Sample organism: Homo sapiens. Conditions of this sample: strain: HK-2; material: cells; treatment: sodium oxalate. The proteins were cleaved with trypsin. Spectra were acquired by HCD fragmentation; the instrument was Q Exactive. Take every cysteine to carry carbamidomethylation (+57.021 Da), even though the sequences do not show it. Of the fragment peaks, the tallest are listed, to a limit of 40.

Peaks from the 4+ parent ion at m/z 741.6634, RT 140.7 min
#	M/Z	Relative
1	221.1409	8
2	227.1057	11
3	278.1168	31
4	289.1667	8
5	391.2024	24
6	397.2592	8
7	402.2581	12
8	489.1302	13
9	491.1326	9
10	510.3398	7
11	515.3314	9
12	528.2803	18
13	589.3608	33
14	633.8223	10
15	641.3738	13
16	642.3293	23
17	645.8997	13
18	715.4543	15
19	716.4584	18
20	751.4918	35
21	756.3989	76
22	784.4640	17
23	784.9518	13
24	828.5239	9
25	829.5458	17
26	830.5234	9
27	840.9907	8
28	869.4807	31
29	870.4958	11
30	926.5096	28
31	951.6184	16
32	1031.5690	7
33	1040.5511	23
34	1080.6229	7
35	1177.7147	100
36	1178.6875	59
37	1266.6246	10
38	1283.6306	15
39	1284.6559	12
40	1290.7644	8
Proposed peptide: RLEELDLGNNEIYNLPESIGALLHLK
Estimated probability: 99%
Molecular formula: C132H215N35O42; Backbone bonds with an ion: 15 of 25; Precursor neutral mass: 2962.624 Da
Ions assigned:
1177.7147 y11
756.3989 b6
751.4918 y7
589.3608 y11++
278.1168 int. YN
869.4807 b7
926.5096 b8
391.2024 int. IYN
1040.5511 b9
642.3293 b11++
528.2803 b4
784.4640 y14++
951.6184 y9
1283.6306 b11
645.8997 y12++
641.3738 b5
227.1057 int. PE
1266.6246 b11-NH3
840.9907 y15++
397.2592 y3
1290.7644 y12
510.3398 y4
1080.6229 y10